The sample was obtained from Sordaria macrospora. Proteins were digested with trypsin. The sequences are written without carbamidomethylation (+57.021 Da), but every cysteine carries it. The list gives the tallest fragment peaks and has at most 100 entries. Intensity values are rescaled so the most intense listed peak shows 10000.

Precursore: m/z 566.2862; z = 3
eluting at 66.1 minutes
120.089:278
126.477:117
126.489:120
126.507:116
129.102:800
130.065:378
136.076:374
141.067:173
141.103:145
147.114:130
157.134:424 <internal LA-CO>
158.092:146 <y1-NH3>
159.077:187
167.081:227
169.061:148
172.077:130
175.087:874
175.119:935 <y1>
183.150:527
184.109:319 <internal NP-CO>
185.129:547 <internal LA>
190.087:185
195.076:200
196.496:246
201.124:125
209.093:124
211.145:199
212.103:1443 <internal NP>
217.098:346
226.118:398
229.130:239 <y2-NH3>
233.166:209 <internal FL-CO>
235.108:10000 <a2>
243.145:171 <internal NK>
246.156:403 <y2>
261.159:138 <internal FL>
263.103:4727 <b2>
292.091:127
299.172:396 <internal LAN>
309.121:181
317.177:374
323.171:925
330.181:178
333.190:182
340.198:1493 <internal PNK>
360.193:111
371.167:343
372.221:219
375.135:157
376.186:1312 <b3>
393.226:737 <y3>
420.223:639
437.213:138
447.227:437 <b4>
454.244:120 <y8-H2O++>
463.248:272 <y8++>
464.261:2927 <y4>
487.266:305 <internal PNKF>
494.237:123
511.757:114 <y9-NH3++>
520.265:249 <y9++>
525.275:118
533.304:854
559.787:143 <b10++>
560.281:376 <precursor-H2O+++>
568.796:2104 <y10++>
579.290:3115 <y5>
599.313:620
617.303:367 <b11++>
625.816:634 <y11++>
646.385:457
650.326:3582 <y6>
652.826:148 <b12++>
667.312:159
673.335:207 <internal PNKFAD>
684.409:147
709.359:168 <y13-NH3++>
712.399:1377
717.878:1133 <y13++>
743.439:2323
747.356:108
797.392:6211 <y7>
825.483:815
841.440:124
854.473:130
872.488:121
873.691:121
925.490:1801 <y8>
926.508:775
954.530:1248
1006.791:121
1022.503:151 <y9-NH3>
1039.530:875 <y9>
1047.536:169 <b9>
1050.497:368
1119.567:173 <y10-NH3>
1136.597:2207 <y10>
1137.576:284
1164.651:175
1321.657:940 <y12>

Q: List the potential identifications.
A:
#1 DFLANPNKFADAFAR	99%
Further peaks fit a co-eluting peptide: LREAELLEPLLSSAR (3+, m/z 566.32): 333.190 (y3), 420.223 (y4), 533.304 (y5), 599.313 (b5), 646.385 (y6), 712.399 (b6), 743.439 (y7), 825.483 (b7), 872.488 (y8), 954.530 (b8)